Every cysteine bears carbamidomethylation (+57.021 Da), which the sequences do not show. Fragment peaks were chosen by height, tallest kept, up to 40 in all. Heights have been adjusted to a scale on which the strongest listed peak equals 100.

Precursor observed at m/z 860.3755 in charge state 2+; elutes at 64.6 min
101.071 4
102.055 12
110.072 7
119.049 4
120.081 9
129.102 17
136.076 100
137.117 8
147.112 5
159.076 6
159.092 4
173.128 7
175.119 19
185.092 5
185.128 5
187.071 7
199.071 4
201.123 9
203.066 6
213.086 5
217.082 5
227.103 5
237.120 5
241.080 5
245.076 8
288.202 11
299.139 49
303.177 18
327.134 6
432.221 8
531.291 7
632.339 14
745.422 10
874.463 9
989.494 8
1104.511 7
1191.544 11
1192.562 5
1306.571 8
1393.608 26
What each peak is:
m/z 175.12: y1 +R
m/z 303.18: y2 +Q
m/z 432.22: y3 +E
m/z 531.29: y4 +V
m/z 632.34: y5 +T
m/z 745.42: y6 +L
m/z 874.46: y7 +E
m/z 989.49: y8 +D
m/z 1104.51: y9 +D
m/z 1191.54: y10 +S
m/z 1306.57: y11 +D
m/z 1393.61: y12 +S
m/z 327.13: b2 +YY
m/z 299.14: a2
m/z 173.13: TV-CO internal
m/z 201.12: TV internal
m/z 203.07: SD internal
m/z 217.08: DE-CO internal
m/z 245.08: DE internal
m/z 101.07: Q immonium
m/z 102.06: E immonium
m/z 136.08: Y immonium
Sequence: YYSDSDDELTVEQR - secure
Chemical formula: C72H106N18O31 | Precursor mass error: +5.4 ppm | Protein match: Biorientation of chromosomes in cell division protein 1-like 1 (BOD1L1, Q8NFC6) | Position in protein: 480-493 | Protein's organism: Homo sapiens | Residues the ladder does not order: none

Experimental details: Source organism: Homo sapiens. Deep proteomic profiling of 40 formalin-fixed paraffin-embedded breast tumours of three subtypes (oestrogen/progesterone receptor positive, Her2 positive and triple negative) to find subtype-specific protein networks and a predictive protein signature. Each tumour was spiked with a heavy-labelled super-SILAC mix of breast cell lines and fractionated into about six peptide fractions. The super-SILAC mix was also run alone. Sample conditions: material: breast tumour tissue (FFPE) spiked with super-SILAC mix. Proteins were subjected to digestion with trypsin. Fragmentation: HCD.